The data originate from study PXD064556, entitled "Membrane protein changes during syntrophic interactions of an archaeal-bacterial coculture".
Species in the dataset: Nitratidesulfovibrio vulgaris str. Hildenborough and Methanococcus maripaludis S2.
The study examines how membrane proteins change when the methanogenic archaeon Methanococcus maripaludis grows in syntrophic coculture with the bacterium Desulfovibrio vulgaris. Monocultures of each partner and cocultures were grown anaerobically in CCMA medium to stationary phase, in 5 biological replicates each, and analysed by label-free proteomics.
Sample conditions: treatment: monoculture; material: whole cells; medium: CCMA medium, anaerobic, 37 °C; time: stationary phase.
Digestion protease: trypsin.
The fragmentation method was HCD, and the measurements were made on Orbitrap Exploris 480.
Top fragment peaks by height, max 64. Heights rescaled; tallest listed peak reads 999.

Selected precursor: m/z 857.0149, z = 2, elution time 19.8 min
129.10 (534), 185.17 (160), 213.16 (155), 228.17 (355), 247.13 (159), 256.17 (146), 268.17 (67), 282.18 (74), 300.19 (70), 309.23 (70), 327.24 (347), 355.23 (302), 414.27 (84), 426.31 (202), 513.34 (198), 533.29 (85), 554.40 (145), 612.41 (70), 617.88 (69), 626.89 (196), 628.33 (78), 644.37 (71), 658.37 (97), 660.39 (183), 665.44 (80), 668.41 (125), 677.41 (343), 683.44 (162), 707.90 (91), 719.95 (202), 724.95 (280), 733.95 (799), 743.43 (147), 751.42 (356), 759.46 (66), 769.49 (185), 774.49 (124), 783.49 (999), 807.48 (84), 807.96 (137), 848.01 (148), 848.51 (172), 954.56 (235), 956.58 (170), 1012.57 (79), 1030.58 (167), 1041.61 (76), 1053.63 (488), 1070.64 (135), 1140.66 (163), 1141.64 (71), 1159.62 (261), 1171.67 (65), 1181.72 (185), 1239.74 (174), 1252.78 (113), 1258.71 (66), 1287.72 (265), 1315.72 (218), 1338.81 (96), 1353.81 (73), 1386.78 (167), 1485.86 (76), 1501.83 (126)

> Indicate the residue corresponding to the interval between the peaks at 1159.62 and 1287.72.
A gap of 128.10 fits lysine (K), residue mass 128.09.

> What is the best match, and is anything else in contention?
VKVVKEGDVVKATLVE
Conf.: firm

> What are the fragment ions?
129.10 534 n/a
185.17 160 internal LV-CO
213.16 155 internal LV
228.17 355 b2+
247.13 159 y2+
256.17 146 n/a
268.17 67 n/a
282.18 74 n/a
300.19 70 n/a
309.23 70 b3-H2O+
327.24 347 b3+
355.23 302 n/a
414.27 84 internal KATL
426.31 202 b4+
513.34 198 n/a
533.29 85 n/a
554.40 145 b5+
612.41 70 n/a
617.88 69 b12-H2O++
626.89 196 b12++
628.33 78 n/a
644.37 71 y12++
658.37 97 n/a
660.39 183 y6+
665.44 80 b6-H2O+
668.41 125 b13-H2O++
677.41 343 b13++
683.44 162 b6+
707.90 91 n/a
719.95 202 n/a
724.95 280 b14-H2O++
733.95 799 b14++
743.43 147 y14++
751.42 356 n/a
759.46 66 y7+
769.49 185 n/a
774.49 124 b15-H2O++
783.49 999 b15++
807.48 84 y15++
807.96 137 n/a
848.01 148 p-H2O++
848.51 172 p-NH3++
954.56 235 b9+
956.58 170 n/a
1012.57 79 y10-H2O+
1030.58 167 y10+
1041.61 76 n/a
1053.63 488 b10+
1070.64 135 n/a
1140.66 163 n/a
1141.64 71 n/a
1159.62 261 y11+
1171.67 65 n/a
1181.72 185 b11+
1239.74 174 n/a
1252.78 113 b12+
1258.71 66 n/a
1287.72 265 y12+
1315.72 218 n/a
1338.81 96 n/a
1353.81 73 b13+
1386.78 167 y13+
1485.86 76 y14+
1501.83 126 n/a